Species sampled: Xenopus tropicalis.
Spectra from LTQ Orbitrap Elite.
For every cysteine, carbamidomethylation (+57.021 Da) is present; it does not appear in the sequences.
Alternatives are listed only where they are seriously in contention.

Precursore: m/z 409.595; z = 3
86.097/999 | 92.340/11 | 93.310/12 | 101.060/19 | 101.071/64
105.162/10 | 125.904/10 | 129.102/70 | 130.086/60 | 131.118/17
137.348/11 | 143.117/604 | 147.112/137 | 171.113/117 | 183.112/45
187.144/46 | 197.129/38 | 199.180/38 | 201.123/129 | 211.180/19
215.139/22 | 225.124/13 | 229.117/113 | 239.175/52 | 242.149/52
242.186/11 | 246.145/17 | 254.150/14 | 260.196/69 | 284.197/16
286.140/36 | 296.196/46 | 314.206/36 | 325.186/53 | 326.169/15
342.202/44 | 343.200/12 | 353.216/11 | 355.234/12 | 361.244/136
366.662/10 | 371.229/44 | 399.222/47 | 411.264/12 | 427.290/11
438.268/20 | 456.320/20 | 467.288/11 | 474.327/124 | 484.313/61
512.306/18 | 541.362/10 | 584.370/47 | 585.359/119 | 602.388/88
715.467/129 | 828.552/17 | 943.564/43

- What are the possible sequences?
  GILN(deam)LLQLTLK
Reliability: 98%

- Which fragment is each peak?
  m/z 86.097: immonium L/I
m/z 101.071: immonium Q
m/z 129.102: y1-18
m/z 130.086: y1-17
m/z 143.117: a2
m/z 147.112: y1
m/z 171.113: b2
m/z 187.144: internal LT-28
m/z 197.129: internal LT-18
m/z 201.123: internal LN(deam)-28
m/z 215.139: internal LT
m/z 229.117: internal LN(deam)
m/z 242.149: internal LQ
m/z 242.186: y2-18
m/z 260.196: y2
m/z 284.197: b3
m/z 325.186: internal QLT-18
m/z 342.202: internal ILN(deam)
m/z 343.200: internal QLT
m/z 355.234: internal LLQ
m/z 361.244: y3
m/z 371.229: a4
m/z 399.222: b4
m/z 456.320: y4-18
m/z 474.327: y4
m/z 484.313: a5
m/z 512.306: b5
m/z 584.370: y5-18
m/z 602.388: y5
m/z 715.467: y6
m/z 828.552: y7

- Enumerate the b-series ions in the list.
  b2, b3, b4 and b5.

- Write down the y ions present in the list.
  y1, y2, y3, y4, y5, y6 and y7.

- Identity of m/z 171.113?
  You are looking at b2 at m/z 171.113, which corresponds to the first 2 residues (GI), charge 1+.